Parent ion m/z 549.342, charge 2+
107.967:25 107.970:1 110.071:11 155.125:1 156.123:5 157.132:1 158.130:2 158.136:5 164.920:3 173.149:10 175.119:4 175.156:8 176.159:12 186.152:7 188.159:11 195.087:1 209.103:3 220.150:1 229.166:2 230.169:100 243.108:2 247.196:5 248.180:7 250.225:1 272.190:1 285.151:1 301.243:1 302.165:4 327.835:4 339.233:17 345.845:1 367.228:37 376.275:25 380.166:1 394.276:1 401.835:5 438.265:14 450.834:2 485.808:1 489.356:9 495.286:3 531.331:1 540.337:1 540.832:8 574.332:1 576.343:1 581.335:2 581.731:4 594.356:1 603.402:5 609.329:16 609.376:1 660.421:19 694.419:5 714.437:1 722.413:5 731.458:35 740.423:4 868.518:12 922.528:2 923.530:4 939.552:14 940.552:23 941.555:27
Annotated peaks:
110.07	immonium H
230.17	whole tag
339.23	a_1
367.23	b_1
376.28	y_1
438.27	b_2
495.29	b_3
540.34	precursor-H2O++
540.83	precursor-NH3++
603.40	y_4
660.42	y_5
694.42	a_6
714.44	y_6-NH3
722.41	b_6
731.46	y_6
Leading candidate: (+229.16)-HAGGLGK(+229.16)
Reliability: 55%
Also possible: (+229.16)-HAGGGLK(+229.16) (prob. 25%)
The peaks leave doubt about the order of one residue pair.
Precursor neutral mass: 1096.669 Da

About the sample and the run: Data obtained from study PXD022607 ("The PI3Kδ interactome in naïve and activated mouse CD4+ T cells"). The sample under study is from Mus musculus. Proteins were proteolysed with trypsin. Peptides were fragmented with HCD and the spectra were recorded on Q Exactive Plus.